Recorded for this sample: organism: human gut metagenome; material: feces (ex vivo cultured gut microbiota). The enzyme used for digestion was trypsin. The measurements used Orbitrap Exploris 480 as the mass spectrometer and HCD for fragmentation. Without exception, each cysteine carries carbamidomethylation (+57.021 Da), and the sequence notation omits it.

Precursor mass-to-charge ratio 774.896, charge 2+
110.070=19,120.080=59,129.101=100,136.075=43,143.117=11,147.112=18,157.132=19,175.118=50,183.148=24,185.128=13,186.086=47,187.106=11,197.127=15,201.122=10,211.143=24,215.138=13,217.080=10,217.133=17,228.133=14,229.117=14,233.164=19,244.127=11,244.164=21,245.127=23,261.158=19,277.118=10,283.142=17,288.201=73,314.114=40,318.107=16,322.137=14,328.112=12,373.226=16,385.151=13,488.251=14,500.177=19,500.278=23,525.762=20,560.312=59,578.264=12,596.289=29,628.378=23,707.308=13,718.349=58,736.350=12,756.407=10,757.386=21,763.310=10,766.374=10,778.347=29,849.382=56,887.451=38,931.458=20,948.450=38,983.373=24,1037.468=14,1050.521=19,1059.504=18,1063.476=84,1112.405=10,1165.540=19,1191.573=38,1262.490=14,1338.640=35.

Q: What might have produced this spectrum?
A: {"IPFKDVAAECGVSR": "99%"}

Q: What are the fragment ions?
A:
- 120.080: immonium F
- 175.118: y_1+
- 183.148: a_2+
- 211.143: b_2+
- 244.127: int(GVS)
- 488.251: int(PFKD)
- 578.264: y_5+
- 596.289: y_11++
- 707.308: y_6+
- 718.349: y_13++
- 766.374: precursor-NH3++
- 778.347: y_7+
- 849.382: y_8+
- 948.450: y_9+
- 1063.476: y_10+
- 1191.573: y_11+
- 1338.640: y_12+